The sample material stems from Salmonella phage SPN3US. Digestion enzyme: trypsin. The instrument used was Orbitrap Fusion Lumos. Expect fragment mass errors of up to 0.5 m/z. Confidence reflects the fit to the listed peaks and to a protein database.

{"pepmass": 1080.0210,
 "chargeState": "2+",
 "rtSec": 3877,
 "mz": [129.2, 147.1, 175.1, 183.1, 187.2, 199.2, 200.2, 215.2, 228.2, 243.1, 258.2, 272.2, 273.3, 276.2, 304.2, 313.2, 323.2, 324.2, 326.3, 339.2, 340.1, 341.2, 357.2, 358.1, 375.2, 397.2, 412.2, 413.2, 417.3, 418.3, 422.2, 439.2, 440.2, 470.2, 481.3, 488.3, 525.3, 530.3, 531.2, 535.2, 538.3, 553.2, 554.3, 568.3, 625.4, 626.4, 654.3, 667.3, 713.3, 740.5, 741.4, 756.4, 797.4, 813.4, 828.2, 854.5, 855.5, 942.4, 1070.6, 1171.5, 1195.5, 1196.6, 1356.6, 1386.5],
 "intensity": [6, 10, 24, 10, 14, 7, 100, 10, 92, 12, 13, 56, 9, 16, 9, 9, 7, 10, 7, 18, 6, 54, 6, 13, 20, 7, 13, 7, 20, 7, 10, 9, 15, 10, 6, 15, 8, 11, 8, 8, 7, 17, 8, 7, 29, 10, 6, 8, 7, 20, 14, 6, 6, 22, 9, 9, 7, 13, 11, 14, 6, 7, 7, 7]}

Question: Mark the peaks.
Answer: 147.1 -> y1 +K, 276.2 -> y2 +E, 375.2 -> y3 +V, 488.3 -> y4 +L, 625.4 -> y5 +H, 813.4 -> y7 +GM, 942.4 -> y8 +E, 1070.6 -> y9 +Q, 1171.5 -> y10 +T, 228.2 -> b2 +NL, 341.2 -> b3 +I, 470.2 -> b4 +E, 129.2 -> y1-H2O, 258.2 -> y2-H2O, 357.2 -> y3-H2O, 358.1 -> y3-NH3, 323.2 -> b3-H2O, 324.2 -> b3-NH3, 568.3 -> b5-NH3, 654.3 -> b6-H2O, 1386.5 -> b13-NH3, 200.2 -> a2, 313.2 -> a3, 626.4 -> y5 isotope

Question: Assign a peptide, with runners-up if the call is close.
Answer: NLIEDSTSQTQEGMHLVEK
Confidence: near certain